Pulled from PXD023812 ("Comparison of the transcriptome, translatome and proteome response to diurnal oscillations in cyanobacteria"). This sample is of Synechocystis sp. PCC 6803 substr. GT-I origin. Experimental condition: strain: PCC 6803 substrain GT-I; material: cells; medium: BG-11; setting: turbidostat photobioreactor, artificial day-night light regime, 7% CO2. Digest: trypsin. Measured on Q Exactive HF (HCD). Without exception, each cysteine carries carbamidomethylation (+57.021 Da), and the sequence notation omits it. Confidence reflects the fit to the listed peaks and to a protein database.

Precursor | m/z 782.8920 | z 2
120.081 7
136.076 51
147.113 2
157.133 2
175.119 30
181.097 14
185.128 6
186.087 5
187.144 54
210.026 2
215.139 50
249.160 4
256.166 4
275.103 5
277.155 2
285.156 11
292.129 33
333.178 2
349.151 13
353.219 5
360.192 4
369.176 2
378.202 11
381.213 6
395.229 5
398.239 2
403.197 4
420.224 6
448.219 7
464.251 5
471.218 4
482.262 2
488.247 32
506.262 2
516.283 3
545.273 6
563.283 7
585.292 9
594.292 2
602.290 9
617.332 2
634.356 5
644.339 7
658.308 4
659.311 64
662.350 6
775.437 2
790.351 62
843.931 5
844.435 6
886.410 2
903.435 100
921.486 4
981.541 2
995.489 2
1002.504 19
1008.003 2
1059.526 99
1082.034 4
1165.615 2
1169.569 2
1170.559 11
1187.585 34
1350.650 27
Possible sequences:
#1 TLYQGVLMGNPTDR 0.99
Modifications: none
Formula: C67H109N19O22S
Matched intensity: 88%
Bond coverage: 10 of 13
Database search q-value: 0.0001
Taxon: Synechocystis sp.
Annotation:
mz,ion
175.12,y1 +R
488.25,y4 +PTD
602.29,y5 +N
659.31,y6 +G
790.35,y7 +M
903.44,y8 +L
1002.50,y9 +V
1059.53,y10 +G
1187.59,y11 +Q
594.29,y11 2+
1350.65,y12 +Y
215.14,b2 +TL
378.20,b3 +Y
506.26,b4 +Q
563.28,b5 +G
662.35,b6 +V
775.44,b7 +L
471.22,y4-NH3
886.41,y8-NH3
1169.57,y11-H2O
1170.56,y11-NH3
585.29,y11-H2O 2+
360.19,b3-H2O
545.27,b5-H2O
644.34,b6-H2O
187.14,a2
634.36,a6
186.09,internal QG
249.16,internal LY-CO
277.16,internal LY
285.16,internal QGV
292.13,internal YQ
349.15,internal YQG
398.24,internal QGVL
448.22,internal YQGV
136.08,imm. Y